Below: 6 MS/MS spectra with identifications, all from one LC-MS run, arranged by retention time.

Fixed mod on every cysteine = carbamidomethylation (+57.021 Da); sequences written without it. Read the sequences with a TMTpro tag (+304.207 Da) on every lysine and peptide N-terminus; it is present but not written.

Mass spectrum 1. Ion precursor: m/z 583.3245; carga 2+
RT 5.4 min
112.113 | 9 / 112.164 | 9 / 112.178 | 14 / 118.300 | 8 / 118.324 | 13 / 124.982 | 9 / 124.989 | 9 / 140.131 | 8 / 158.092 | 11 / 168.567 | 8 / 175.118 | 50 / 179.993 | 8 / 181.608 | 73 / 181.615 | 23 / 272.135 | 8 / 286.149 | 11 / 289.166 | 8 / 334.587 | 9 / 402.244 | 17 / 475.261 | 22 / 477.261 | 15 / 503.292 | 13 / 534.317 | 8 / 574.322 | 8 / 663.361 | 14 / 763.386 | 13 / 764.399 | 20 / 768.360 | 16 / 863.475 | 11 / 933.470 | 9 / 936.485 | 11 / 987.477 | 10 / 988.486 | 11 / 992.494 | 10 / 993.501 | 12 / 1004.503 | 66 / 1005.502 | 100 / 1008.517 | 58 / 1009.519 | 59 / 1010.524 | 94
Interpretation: TQETVQR (98%)
Theoretical neutral mass: 1164.6423 Da | Order not fixed by the main ion series: T1-Q2
Annotation:
112.113 | 9 <n/a> / 112.164 | 9 <n/a> / 112.178 | 14 <n/a> / 118.300 | 8 <n/a> / 118.324 | 13 <n/a> / 124.982 | 9 <n/a> / 124.989 | 9 <n/a> / 140.131 | 8 <n/a> / 158.092 | 11 <y1-NH3+> / 168.567 | 8 <n/a> / 175.118 | 50 <y1+> / 179.993 | 8 <n/a> / 181.608 | 73 <n/a> / 181.615 | 23 <n/a> / 272.135 | 8 <n/a> / 286.149 | 11 <y2-NH3+> / 289.166 | 8 <n/a> / 334.587 | 9 <n/a> / 402.244 | 17 <y3+> / 475.261 | 22 <n/a> / 477.261 | 15 <n/a> / 503.292 | 13 <y4+> / 534.317 | 8 <b2+> / 574.322 | 8 <precursor-H2O++> / 663.361 | 14 <b3+> / 763.386 | 13 <n/a> / 764.399 | 20 <b4+> / 768.360 | 16 <n/a> / 863.475 | 11 <b5+> / 933.470 | 9 <n/a> / 936.485 | 11 <n/a> / 987.477 | 10 <n/a> / 988.486 | 11 <n/a> / 992.494 | 10 <n/a> / 993.501 | 12 <n/a> / 1004.503 | 66 <n/a> / 1005.502 | 100 <n/a> / 1008.517 | 58 <n/a> / 1009.519 | 59 <n/a> / 1010.524 | 94 <n/a>

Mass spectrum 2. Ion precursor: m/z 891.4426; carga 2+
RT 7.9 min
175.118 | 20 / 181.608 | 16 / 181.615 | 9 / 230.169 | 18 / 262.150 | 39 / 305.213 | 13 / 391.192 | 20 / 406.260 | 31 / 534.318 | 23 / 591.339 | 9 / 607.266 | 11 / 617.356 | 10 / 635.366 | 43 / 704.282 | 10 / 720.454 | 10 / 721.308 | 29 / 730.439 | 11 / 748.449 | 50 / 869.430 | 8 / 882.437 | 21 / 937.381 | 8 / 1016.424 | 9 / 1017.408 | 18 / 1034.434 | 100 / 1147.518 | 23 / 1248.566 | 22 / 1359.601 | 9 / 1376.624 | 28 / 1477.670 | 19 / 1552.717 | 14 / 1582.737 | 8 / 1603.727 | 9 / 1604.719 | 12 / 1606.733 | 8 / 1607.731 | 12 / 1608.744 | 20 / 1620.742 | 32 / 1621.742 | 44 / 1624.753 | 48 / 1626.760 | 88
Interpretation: TQTLPSENSEESR (99%)
Theoretical neutral mass: 1780.8764 Da | Order not fixed by the main ion series: S6-E7, S9-E10
Annotation:
175.118 | 20 <y1+> / 181.608 | 16 <n/a> / 181.615 | 9 <n/a> / 230.169 | 18 <n/a> / 262.150 | 39 <y2+> / 305.213 | 13 <intact tag> / 391.192 | 20 <y3+> / 406.260 | 31 <b1+> / 534.318 | 23 <b2+> / 591.339 | 9 <n/a> / 607.266 | 11 <y5+> / 617.356 | 10 <b3-H2O+> / 635.366 | 43 <b3+> / 704.282 | 10 <y6-NH3+> / 720.454 | 10 <a4+> / 721.308 | 29 <y6+> / 730.439 | 11 <b4-H2O+> / 748.449 | 50 <b4+> / 869.430 | 8 <n/a> / 882.437 | 21 <precursor-H2O++> / 937.381 | 8 <y8+> / 1016.424 | 9 <y9-H2O+> / 1017.408 | 18 <y9-NH3+> / 1034.434 | 100 <y9+> / 1147.518 | 23 <y10+> / 1248.566 | 22 <y11+> / 1359.601 | 9 <y12-NH3+> / 1376.624 | 28 <y12+> / 1477.670 | 19 <n/a> / 1552.717 | 14 <n/a> / 1582.737 | 8 <n/a> / 1603.727 | 9 <n/a> / 1604.719 | 12 <n/a> / 1606.733 | 8 <n/a> / 1607.731 | 12 <n/a> / 1608.744 | 20 <n/a> / 1620.742 | 32 <n/a> / 1621.742 | 44 <n/a> / 1624.753 | 48 <n/a> / 1626.760 | 88 <n/a>

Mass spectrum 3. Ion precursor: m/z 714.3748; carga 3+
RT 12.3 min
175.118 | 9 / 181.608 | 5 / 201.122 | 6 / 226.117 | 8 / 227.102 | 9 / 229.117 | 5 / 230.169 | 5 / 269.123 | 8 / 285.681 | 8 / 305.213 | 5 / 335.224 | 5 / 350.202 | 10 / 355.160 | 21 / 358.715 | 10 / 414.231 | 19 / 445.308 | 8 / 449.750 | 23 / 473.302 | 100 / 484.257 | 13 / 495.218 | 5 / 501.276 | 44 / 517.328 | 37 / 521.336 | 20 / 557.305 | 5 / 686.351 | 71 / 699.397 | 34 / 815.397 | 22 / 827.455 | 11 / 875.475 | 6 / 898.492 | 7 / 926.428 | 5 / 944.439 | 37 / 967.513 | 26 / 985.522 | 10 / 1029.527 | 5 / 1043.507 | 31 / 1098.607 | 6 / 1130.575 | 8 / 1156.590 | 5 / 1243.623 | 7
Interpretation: PAPEQASLVEEGQPQTR (99%)
Theoretical neutral mass: 2140.1085 Da | Order not fixed by the main ion series: P1-A2, P3-E4, G12-Q13, P14-T16
Annotation:
175.118 | 9 <y1+> / 181.608 | 5 <n/a> / 201.122 | 6 <int. SL> / 226.117 | 8 <int. QP> / 227.102 | 9 <int. PE> / 229.117 | 5 <int. VE> / 230.169 | 5 <n/a> / 269.123 | 8 <n/a> / 285.681 | 8 <n/a> / 305.213 | 5 <intact tag> / 335.224 | 5 <n/a> / 350.202 | 10 <n/a> / 355.160 | 21 <int. PEQ> / 358.715 | 10 <n/a> / 414.231 | 19 <n/a> / 445.308 | 8 <a2+> / 449.750 | 23 <n/a> / 473.302 | 100 <b2+> / 484.257 | 13 <n/a> / 495.218 | 5 <n/a> / 501.276 | 44 <y4+> / 517.328 | 37 <n/a> / 521.336 | 20 <n/a> / 557.305 | 5 <n/a> / 686.351 | 71 <y6+> / 699.397 | 34 <b4+> / 815.397 | 22 <y7+> / 827.455 | 11 <b5+> / 875.475 | 6 <n/a> / 898.492 | 7 <b6+> / 926.428 | 5 <y8-H2O+> / 944.439 | 37 <y8+> / 967.513 | 26 <b7-H2O+> / 985.522 | 10 <b7+> / 1029.527 | 5 <n/a> / 1043.507 | 31 <y9+> / 1098.607 | 6 <b8+> / 1130.575 | 8 <n/a> / 1156.590 | 5 <y10+> / 1243.623 | 7 <y11+>

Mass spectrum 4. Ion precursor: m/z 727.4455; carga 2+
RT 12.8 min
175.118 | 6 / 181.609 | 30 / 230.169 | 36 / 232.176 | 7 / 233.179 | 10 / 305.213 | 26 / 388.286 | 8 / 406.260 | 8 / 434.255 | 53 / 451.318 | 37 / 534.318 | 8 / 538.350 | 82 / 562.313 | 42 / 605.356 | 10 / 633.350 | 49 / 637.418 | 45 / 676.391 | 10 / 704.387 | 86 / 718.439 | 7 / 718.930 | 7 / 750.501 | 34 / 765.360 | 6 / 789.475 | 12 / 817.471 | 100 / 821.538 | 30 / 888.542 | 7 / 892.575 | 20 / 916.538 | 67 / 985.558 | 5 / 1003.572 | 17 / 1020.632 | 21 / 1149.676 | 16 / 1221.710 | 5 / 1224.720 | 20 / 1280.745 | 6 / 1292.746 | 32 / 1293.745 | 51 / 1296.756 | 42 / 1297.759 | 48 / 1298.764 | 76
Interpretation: EQAALVSK (99%)
Theoretical neutral mass: 1452.8797 Da | Order not fixed by the main ion series: none
Annotation:
175.118 | 6 <n/a> / 181.609 | 30 <n/a> / 230.169 | 36 <n/a> / 232.176 | 7 <n/a> / 233.179 | 10 <n/a> / 305.213 | 26 <intact tag> / 388.286 | 8 <n/a> / 406.260 | 8 <a1+> / 434.255 | 53 <b1+> / 451.318 | 37 <y1+> / 534.318 | 8 <a2+> / 538.350 | 82 <y2+> / 562.313 | 42 <b2+> / 605.356 | 10 <a3+> / 633.350 | 49 <b3+> / 637.418 | 45 <y3+> / 676.391 | 10 <a4+> / 704.387 | 86 <b4+> / 718.439 | 7 <precursor-H2O++> / 718.930 | 7 <precursor-NH3++> / 750.501 | 34 <y4+> / 765.360 | 6 <n/a> / 789.475 | 12 <a5+> / 817.471 | 100 <b5+> / 821.538 | 30 <y5+> / 888.542 | 7 <a6+> / 892.575 | 20 <y6+> / 916.538 | 67 <b6+> / 985.558 | 5 <b7-H2O+> / 1003.572 | 17 <b7+> / 1020.632 | 21 <y7+> / 1149.676 | 16 <n/a> / 1221.710 | 5 <n/a> / 1224.720 | 20 <n/a> / 1280.745 | 6 <n/a> / 1292.746 | 32 <n/a> / 1293.745 | 51 <n/a> / 1296.756 | 42 <n/a> / 1297.759 | 48 <n/a> / 1298.764 | 76 <n/a>

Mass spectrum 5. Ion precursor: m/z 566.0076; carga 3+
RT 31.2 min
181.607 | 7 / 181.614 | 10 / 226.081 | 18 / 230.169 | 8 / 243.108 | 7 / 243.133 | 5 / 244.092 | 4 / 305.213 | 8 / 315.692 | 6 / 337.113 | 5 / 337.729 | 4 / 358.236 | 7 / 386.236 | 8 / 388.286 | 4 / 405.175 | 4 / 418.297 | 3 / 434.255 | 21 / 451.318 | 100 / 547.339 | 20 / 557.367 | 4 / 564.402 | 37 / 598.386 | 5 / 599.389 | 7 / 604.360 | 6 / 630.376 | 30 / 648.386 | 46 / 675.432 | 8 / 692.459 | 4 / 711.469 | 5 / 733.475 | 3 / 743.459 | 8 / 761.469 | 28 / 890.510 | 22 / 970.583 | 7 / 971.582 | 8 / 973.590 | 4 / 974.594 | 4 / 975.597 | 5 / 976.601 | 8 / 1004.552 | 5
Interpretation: ELTLENQIK (99%)
Theoretical neutral mass: 1695.0064 Da | Order not fixed by the main ion series: none
Annotation:
181.607 | 7 <n/a> / 181.614 | 10 <n/a> / 226.081 | 18 <int. EN-H2O> / 230.169 | 8 <n/a> / 243.108 | 7 <int. NQ> / 243.133 | 5 <int. LE> / 244.092 | 4 <int. EN> / 305.213 | 8 <intact tag> / 315.692 | 6 <n/a> / 337.113 | 5 <n/a> / 337.729 | 4 <n/a> / 358.236 | 7 <n/a> / 386.236 | 8 <n/a> / 388.286 | 4 <n/a> / 405.175 | 4 <n/a> / 418.297 | 3 <n/a> / 434.255 | 21 <b1+> / 451.318 | 100 <y1+> / 547.339 | 20 <b2+> / 557.367 | 4 <n/a> / 564.402 | 37 <y2+> / 598.386 | 5 <n/a> / 599.389 | 7 <n/a> / 604.360 | 6 <n/a> / 630.376 | 30 <b3-H2O+> / 648.386 | 46 <b3+> / 675.432 | 8 <y3-NH3+> / 692.459 | 4 <y3+> / 711.469 | 5 <n/a> / 733.475 | 3 <a4+> / 743.459 | 8 <b4-H2O+> / 761.469 | 28 <b4+> / 890.510 | 22 <b5+> / 970.583 | 7 <n/a> / 971.582 | 8 <n/a> / 973.590 | 4 <n/a> / 974.594 | 4 <n/a> / 975.597 | 5 <n/a> / 976.601 | 8 <n/a> / 1004.552 | 5 <b6+>

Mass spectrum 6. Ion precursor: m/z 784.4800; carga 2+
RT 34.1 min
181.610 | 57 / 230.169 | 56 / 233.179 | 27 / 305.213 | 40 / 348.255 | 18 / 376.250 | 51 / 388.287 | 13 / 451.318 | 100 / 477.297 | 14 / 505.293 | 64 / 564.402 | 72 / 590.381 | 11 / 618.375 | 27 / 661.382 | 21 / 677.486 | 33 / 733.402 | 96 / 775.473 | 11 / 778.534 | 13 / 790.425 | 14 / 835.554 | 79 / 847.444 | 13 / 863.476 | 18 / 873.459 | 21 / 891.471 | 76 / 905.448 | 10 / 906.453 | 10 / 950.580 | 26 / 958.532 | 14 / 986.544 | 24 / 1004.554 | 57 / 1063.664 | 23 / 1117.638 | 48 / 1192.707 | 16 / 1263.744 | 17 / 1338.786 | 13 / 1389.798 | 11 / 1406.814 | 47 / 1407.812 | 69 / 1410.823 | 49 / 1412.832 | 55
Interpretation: AELDGTILK (99%)
Theoretical neutral mass: 1566.9478 Da | Order not fixed by the main ion series: none
Annotation:
181.610 | 57 <n/a> / 230.169 | 56 <n/a> / 233.179 | 27 <n/a> / 305.213 | 40 <intact tag> / 348.255 | 18 <a1+> / 376.250 | 51 <b1+> / 388.287 | 13 <n/a> / 451.318 | 100 <y1+> / 477.297 | 14 <a2+> / 505.293 | 64 <b2+> / 564.402 | 72 <y2+> / 590.381 | 11 <a3+> / 618.375 | 27 <b3+> / 661.382 | 21 <n/a> / 677.486 | 33 <y3+> / 733.402 | 96 <b4+> / 775.473 | 11 <precursor-H2O++> / 778.534 | 13 <y4+> / 790.425 | 14 <b5+> / 835.554 | 79 <y5+> / 847.444 | 13 <n/a> / 863.476 | 18 <a6+> / 873.459 | 21 <b6-H2O+> / 891.471 | 76 <b6+> / 905.448 | 10 <n/a> / 906.453 | 10 <n/a> / 950.580 | 26 <y6+> / 958.532 | 14 <n/a> / 986.544 | 24 <b7-H2O+> / 1004.554 | 57 <b7+> / 1063.664 | 23 <y7+> / 1117.638 | 48 <b8+> / 1192.707 | 16 <y8+> / 1263.744 | 17 <n/a> / 1338.786 | 13 <n/a> / 1389.798 | 11 <n/a> / 1406.814 | 47 <n/a> / 1407.812 | 69 <n/a> / 1410.823 | 49 <n/a> / 1412.832 | 55 <n/a>

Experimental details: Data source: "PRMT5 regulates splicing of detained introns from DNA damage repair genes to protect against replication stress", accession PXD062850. organism=Homo sapiens. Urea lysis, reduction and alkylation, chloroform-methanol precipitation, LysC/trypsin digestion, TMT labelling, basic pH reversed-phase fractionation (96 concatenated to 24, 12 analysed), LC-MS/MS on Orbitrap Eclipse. Protease used: trypsin. Instrument used: Orbitrap Eclipse. Fragmentation used: HCD.